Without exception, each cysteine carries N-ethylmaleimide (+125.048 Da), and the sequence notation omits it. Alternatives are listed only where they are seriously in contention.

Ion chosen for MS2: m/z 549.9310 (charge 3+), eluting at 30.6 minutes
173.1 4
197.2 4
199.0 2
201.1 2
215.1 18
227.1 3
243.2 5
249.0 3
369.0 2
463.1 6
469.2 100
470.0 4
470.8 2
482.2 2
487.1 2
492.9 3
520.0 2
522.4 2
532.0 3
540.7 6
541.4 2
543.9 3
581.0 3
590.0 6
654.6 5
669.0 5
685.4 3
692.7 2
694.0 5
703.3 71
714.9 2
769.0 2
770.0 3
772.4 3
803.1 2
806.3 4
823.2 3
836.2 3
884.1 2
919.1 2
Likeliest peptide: EIPEEMIHEEVHR
Reliability: 99%
Mods: none
Calculated monoisotopic mass: 1646.7723 Da
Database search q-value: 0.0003
Residues the ladder does not order: E1-I2, P3-E4, E5-I7, H8-V11, H12-R13
Peak annotations: 215.1 -> a2, 243.2 -> b2, 469.2 -> b4, 470.0 -> b4 M+1, 669.0 -> b11 2+, 703.3 -> y11 2+, 806.3 -> y6

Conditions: Enzyme: trypsin. Acquisition details: instrument Orbitrap Fusion Lumos, fragmentation HCD. Fragments were measured at unit resolution, so match them within 0.5 m/z.